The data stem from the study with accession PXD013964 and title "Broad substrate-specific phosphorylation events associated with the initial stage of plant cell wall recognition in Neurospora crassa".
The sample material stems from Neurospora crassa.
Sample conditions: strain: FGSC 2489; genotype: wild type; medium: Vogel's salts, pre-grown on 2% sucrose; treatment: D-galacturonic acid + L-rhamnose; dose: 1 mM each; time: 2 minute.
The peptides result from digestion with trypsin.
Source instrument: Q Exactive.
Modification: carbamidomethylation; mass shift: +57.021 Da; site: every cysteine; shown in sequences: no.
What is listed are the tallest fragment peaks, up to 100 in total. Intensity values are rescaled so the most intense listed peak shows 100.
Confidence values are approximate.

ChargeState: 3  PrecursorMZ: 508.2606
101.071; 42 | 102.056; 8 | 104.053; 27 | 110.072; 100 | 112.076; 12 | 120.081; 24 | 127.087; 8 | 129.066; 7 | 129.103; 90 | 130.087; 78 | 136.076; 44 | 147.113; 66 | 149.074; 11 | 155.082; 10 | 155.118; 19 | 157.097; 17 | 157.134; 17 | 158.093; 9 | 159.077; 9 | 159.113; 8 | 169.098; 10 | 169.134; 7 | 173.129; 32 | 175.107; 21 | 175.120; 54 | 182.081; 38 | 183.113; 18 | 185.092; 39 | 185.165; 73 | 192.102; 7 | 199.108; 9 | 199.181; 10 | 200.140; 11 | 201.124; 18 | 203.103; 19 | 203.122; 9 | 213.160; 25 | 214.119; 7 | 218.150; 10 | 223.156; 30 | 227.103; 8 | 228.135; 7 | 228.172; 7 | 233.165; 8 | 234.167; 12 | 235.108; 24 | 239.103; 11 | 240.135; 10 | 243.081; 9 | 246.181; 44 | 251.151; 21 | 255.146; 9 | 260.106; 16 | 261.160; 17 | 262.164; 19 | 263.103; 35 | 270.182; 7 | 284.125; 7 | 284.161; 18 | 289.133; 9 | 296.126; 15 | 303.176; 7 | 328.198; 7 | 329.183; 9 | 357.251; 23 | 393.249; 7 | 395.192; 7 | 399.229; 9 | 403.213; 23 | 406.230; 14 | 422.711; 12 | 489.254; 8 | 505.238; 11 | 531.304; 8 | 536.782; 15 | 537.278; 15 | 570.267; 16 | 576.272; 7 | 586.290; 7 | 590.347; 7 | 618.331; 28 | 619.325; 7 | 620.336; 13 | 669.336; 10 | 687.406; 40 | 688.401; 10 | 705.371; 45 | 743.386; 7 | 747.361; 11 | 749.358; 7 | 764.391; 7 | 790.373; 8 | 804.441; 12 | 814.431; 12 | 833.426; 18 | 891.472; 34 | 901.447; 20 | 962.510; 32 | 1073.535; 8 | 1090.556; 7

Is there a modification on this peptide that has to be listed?
Nope.

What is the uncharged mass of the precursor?
M = (m/z − 1.00728) × 3 = 1521.760 Da.

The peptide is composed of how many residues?
14 residues.

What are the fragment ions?
y1 175.120
y3 403.213
y4 531.304
y6 705.371
y7 804.441
y8 891.472
y9 962.510
b2 203.103
y1-17 158.093
y2-17 289.133
y10-17 1073.535
y10-18^2+ 536.782
y10-17^2+ 537.278
b2-18 185.092
b3-18 284.161
a2 175.107
Imm-Q 101.071
Imm-M 104.053

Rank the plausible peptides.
{"TTVMQASVSSKPMR": 0.99}

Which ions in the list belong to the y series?
y1, y3, y4, y6, y7, y8 and y9.

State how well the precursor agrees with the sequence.
m/z (calc) = 508.2621; error = -2.9 ppm.

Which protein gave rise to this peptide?
chitin synthase (chs-5, Q7RVP6), residues 583 to 596.